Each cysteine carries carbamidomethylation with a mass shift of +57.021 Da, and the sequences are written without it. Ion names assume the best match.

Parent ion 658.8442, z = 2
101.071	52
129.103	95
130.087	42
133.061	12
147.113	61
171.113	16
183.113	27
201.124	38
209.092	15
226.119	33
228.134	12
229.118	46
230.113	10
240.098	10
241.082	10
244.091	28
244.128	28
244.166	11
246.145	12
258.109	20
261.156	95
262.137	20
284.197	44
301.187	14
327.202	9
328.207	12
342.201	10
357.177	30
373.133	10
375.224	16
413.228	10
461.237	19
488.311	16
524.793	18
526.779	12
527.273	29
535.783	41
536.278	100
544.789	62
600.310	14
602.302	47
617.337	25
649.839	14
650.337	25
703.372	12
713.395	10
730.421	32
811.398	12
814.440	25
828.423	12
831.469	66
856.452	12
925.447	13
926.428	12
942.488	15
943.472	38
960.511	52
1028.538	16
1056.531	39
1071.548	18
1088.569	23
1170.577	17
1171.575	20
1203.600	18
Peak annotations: 147.11 = y(1) +K, 261.16 = y(2) +N, 461.24 = y(4) +AE, 617.34 = y(5) +R, 730.42 = y(6) +L, 831.47 = y(7) +T, 960.51 = y(8) +E, 1088.57 = y(9) +Q, 544.79 = y(9)++, 1203.60 = y(10) +D, 602.30 = y(10)++, 229.12 = b(2) +LD, 357.18 = b(3) +Q, 856.45 = b(7), 1056.53 = b(9) +AE, 1170.58 = b(10) +N, 129.10 = y(1)-H2O, 130.09 = y(1)-NH3, 244.13 = y(2)-NH3, 600.31 = y(5)-NH3, 713.40 = y(6)-NH3, 814.44 = y(7)-NH3, 1071.55 = y(9)-NH3, 535.78 = y(9)-H2O++, 536.28 = y(9)-NH3++, 201.12 = a(2), 1028.54 = a(9), 649.84 = p-H2O++, 650.34 = p-NH3++, 230.11 = int QE-CO, 240.10 = int QE-H2O, 244.09 = int DQ, 258.11 = int QE, 373.13 = int DQE, 101.07 = imm Q, 1171.58 = b(10) 13C
Peptide call: LDQETLRAENK, 0.99
Mods: none
Elemental formula: C54H93N17O21
Protein match: Ras-related protein Rab-32 (RAB32, Q13637)
Location: 211-221
Taxon: Homo sapiens
Residues whose order the peaks leave open: A8-E9

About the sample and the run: Species sampled: Homo sapiens. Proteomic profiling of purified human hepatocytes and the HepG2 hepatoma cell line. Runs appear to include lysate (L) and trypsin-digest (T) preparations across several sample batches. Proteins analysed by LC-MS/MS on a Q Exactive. Conditions of this sample: method: Q Exactive, LC-MS/MS. Protein digestion was performed with trypsin. How were the ions fragmented? By HCD.